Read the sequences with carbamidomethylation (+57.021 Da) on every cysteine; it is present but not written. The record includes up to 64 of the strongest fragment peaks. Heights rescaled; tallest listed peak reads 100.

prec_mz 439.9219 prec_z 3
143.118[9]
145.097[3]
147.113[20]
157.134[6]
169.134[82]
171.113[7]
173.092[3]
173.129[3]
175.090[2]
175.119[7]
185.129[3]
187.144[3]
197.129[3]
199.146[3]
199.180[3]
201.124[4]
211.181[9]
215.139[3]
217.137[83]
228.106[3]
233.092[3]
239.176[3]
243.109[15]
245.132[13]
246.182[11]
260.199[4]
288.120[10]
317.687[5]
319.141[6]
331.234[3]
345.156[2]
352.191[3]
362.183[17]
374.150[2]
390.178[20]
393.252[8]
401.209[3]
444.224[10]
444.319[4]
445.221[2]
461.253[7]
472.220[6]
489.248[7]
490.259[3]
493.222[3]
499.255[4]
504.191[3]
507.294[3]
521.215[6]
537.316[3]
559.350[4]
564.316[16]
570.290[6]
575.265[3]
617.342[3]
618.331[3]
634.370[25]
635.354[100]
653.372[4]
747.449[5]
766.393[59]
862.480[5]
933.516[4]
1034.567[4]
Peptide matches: {"VAITADIPFSKR": "90%"}
Formula: C60H100N16O17
Calculated mass: 1316.7452 Da
Precursor mass error: -1.0 ppm
Bonds covered: 8 of 11
Source protein: Large ribosomal subunit protein eL22 (RpL22, Q5UAR7)
Residues: 89-100
Order not fixed by the main ion series: V1-A2, F9-K11
Fragment matches: a2 at 143.118 | b2 at 171.113 | y1 at 175.119 | y5²⁺ at 317.687 | y4 at 537.316 | y5-NH3 at 617.342 | y5 at 634.370 | y6 at 747.449 | y7 at 862.480 | y8 at 933.516 | y9 at 1034.567

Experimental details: The specimen is from Bombyx mori. Sample details: material: whole animal; time: pupa, day 3 post-pupation; stage: pupa. Digestion: trypsin. Peptides were fragmented with HCD and the spectra were recorded on Orbitrap Exploris 480.